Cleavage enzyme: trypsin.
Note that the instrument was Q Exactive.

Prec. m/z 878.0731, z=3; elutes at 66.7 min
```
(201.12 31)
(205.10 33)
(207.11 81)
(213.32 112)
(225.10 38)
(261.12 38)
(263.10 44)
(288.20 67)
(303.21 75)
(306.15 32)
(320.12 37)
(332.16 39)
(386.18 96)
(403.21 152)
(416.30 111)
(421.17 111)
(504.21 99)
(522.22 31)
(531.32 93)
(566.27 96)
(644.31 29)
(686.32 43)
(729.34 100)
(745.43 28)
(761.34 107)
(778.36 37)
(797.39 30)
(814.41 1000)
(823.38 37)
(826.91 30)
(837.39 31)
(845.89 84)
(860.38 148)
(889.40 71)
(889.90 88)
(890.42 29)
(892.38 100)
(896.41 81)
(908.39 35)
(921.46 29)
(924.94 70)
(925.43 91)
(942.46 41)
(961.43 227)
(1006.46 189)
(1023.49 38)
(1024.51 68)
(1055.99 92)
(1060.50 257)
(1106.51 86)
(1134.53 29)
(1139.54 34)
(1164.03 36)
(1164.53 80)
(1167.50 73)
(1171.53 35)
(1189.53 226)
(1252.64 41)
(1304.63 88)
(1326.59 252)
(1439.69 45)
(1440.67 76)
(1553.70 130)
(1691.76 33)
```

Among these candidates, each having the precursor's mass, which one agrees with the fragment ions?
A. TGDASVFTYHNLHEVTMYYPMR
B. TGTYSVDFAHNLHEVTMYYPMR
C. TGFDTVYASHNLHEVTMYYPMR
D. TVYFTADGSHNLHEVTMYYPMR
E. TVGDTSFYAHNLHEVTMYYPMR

TGFDTVYASHNLHEVTMYYPMR, candidate C. b and y ions matched in the spectrum: 12 for A, 12 for B, 20 for C, 14 for D and 13 for E.

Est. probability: 99%
Annotated peaks: 403.21: y3; 566.27: y4; 729.34: y5; 860.38: y6; 961.43: y7; 1060.50: y8; 1189.53: y9; 1326.59: y10; 1439.69: y11; 1553.70: y12; 845.89: y13 2+; 889.40: y14 2+; 924.94: y15 2+; 1006.46: y16 2+; 1055.99: y17 2+; 1106.51: y18 2+; 306.15: b3; 421.17: b4; 522.22: b5; 1164.03: b20 2+; 386.18: y3-NH3; 1171.53: y9-H2O; 504.21: b5-H2O; 837.39: b8-H2O; 201.12: int TV; 205.10: int GF; 225.10: int SH; 261.12: int YP; 263.10: int FD; 320.12: int GFD; 889.90: y14 2+ isotope; 1164.53: b20 2+ isotope